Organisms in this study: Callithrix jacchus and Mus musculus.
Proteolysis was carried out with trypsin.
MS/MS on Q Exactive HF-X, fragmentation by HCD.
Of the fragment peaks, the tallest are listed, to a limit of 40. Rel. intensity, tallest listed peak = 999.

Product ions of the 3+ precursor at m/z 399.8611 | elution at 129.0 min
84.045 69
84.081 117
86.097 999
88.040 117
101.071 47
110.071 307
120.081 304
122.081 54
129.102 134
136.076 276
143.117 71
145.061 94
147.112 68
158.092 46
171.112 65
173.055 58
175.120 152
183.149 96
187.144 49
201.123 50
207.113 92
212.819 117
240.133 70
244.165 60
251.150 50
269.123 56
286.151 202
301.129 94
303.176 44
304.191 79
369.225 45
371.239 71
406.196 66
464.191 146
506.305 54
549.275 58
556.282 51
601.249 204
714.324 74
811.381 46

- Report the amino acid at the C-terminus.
  The residue is arginine (R).

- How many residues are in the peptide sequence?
  11 residues in total.

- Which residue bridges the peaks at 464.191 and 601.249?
  Spacing 137.058 -> histidine (H), residue mass 137.059.

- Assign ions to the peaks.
  - y1+ +R, 175.120
- y3+ +GA, 303.176
- y4+ +C(+58.01), 464.191
- y5+ +H, 601.249
- y5++, 301.129
- y6+ +L, 714.324
- y7+ +P, 811.381
- y7++, 406.196
- b2+ +DG, 173.055
- y1-NH3+, 158.092
- y3-NH3+, 286.151
- a1+, 88.040
- a2+, 145.061
- GL-CO internal, 143.117
- GL internal, 171.112
- LH internal, 251.150
- Imm-L/I, 86.097
- Imm-H, 110.071

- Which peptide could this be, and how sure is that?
  1) DGLTPLHC(+58.01)GAR: very high

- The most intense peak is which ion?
  The ion observed at m/z 86.097 is Imm-L/I. It represents the immonium ion of leucine or isoleucine.

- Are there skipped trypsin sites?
  The peptide contains none.

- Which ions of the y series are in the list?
  y1, y3, y4, y5, y6 and y7.

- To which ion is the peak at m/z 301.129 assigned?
  Ion: y5++. m/z: 301.129. Corresponds to the last 5 residues (HCGAR), charge 2+.